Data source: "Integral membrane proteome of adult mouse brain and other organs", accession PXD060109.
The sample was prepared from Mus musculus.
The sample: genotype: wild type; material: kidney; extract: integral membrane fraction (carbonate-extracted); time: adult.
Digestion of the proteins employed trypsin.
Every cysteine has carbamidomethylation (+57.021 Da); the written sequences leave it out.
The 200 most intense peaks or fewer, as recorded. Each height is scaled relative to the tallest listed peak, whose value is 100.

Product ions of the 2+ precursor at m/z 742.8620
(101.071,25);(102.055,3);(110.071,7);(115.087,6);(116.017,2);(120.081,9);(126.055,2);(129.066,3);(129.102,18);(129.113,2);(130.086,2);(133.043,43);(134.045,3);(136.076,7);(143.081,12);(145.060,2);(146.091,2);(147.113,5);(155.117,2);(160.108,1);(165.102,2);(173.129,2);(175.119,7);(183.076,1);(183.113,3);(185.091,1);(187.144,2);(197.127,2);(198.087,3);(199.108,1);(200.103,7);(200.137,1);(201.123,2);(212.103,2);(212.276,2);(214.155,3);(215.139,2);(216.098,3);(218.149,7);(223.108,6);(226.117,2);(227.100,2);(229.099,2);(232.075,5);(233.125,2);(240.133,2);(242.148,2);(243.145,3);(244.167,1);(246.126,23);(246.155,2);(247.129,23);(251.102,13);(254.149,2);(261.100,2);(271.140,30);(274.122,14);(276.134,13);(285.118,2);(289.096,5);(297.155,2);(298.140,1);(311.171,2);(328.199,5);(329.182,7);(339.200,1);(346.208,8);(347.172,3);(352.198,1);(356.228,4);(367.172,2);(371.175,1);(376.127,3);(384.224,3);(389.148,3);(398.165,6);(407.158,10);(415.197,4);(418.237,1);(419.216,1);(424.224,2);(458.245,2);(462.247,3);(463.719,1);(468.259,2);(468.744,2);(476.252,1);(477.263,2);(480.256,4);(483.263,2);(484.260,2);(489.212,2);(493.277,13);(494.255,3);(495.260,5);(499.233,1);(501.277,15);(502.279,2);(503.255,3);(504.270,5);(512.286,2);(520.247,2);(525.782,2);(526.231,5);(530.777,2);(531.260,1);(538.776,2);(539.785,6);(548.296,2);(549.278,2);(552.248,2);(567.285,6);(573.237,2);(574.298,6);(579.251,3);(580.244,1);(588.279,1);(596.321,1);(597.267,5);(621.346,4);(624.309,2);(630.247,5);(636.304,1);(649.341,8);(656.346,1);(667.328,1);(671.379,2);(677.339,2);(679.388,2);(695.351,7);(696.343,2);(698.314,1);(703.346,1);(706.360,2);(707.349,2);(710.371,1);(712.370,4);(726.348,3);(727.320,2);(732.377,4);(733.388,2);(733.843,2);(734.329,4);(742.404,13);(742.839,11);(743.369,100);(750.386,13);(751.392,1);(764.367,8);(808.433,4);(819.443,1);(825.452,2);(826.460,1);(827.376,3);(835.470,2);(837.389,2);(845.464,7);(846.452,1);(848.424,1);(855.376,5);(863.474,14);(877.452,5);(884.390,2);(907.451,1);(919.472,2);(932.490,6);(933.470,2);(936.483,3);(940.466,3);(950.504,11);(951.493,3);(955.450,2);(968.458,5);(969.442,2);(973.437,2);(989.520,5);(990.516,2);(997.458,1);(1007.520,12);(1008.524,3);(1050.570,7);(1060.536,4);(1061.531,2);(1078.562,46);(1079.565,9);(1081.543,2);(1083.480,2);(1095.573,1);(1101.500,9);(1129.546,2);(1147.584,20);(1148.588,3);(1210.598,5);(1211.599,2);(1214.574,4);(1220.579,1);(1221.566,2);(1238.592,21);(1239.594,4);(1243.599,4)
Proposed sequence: AAQIGAHTLSGACLD [confident, 99%]
Modifications: only the fixed ones | Molecular formula: C61H101N19O22S | Calculated mass: 1483.7089 Da | Precursor error: +0.3 ppm | Protein: Electron transfer flavoprotein-ubiquinone oxidoreductase, mitochondrial (Etfdh, Q921G7) | Location: 105-119 | Species: Mus musculus | Observed mass: 1483.709 Da
Peak assignments: y3 = 407.158; y9 = 973.437; y11 = 1101.500; y12 = 1214.574; y14 2+ = 707.349; b2 = 143.081; b3 = 271.140; b4 = 384.224; b6 = 512.286; b7 = 649.341; b8 = 750.386; b9 = 863.474; b10 = 950.504; b11 = 1007.520; b11 2+ = 504.270; b12 = 1078.562; b12 2+ = 539.785; b13 = 1238.592; y3-H2O = 389.148; y11-H2O = 1083.480; b6-NH3 = 495.260; b8-H2O = 732.377; b9-H2O = 845.464; b9-NH3 = 846.452; b10-H2O = 932.490; b10-NH3 = 933.470; b11-H2O = 989.520; b12-H2O 2+ = 530.777; b13-H2O = 1220.579; b13-NH3 = 1221.566; a2 = 115.087; a3 = 243.145; a4 = 356.228; a7 = 621.346; a12 = 1050.570; a13 = 1210.598; int. SGA-H2O = 198.087; int. SGA = 216.098; int. IGA = 242.148; int. GAC = 289.096; int. LSGA = 329.182; int. HTL = 352.198; int. GAHT = 367.172; int. SGAC = 376.127; imm(Q) = 101.071; imm(H) = 110.071; imm(C(cam)) = 133.043; imm(C(cam)) 13C = 134.045; b8 13C = 751.392; b11-H2O 13C = 990.516; b11 13C = 1008.524; b12 13C = 1079.565; a13 13C = 1211.599; b13 13C = 1239.594